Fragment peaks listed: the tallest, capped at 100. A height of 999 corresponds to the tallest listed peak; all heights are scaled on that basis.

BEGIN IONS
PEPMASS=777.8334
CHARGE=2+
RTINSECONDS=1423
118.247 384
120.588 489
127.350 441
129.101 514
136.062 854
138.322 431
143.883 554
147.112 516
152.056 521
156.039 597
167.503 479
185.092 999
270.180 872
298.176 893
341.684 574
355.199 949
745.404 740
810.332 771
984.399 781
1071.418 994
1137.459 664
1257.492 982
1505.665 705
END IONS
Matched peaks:
- 147.112: y1
- 810.332: y7
- 984.399: y9
- 1071.418: y10
- 1257.492: y12
- 185.092: b2
- 298.176: b3
- 355.199: b4
- 129.101: y1-H2O
- 270.180: a3
Sequence: (+42.01)-AALGESSSSEM(+15.99)DNAK
Assignment confidence: 0.99
Modifications: acetylation on the N-terminus and oxidation on M11
Molecular formula: C60H99N17O29S
Matched intensity: 53%
Backbone bonds with an ion: 7 of 14
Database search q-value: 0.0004
From protein: Alanine-tRNA ligase (At2g45060, Q94AZ5)
Protein's organism: Arabidopsis thaliana
Order taken from the database: A1-A2, S9-A14

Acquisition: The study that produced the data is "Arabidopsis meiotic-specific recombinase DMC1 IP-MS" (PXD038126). The material is from Arabidopsis thaliana. Sample conditions: treatment: anti-FLAG immunoprecipitation. Peptides were produced with trypsin as the protease. The mass spectrometer used was Orbitrap Fusion Lumos, with HCD as the fragmentation method.